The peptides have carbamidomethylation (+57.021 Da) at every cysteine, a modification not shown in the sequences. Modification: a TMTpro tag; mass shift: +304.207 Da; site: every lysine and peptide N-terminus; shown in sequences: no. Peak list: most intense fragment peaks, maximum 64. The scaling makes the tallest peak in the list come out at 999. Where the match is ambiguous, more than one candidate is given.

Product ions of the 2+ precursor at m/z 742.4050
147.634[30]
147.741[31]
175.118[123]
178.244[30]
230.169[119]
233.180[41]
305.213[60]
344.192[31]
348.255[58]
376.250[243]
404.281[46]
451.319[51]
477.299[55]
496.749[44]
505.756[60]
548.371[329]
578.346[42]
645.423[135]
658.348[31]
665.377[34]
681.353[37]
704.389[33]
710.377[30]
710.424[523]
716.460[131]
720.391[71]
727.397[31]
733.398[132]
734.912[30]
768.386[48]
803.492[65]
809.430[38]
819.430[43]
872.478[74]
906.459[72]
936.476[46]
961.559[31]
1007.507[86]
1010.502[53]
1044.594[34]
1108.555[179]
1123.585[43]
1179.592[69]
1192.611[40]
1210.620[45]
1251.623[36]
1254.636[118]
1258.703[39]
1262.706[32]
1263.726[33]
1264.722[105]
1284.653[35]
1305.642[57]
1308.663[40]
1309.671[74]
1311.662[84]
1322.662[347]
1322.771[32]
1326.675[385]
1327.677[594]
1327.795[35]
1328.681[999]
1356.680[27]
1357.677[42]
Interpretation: ATTSGSNSISVR, high, 99%
PTMs: only the fixed ones | Theoretical neutral mass: 1482.7963 Da
Interpreted peaks: y1 (175.118), intact tag (305.213), y3-17 (344.192), a1 (348.255), b1 (376.250), b2 (477.299), b3 (578.346), y6-17 (658.348), b4 (665.377), b5-18 (704.389), parent-18^2+ (733.398), b6 (809.430), y8 (819.430), y9 (906.459), y10 (1007.507), b8 (1010.502), y11 (1108.555), b9 (1123.585), b10-18 (1192.611), b10 (1210.620)

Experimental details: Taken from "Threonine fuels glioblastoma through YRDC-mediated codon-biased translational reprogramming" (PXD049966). The sample under study is from Homo sapiens. Proteolysis was carried out with trypsin. How were the spectra acquired? On Orbitrap Fusion Lumos, using HCD.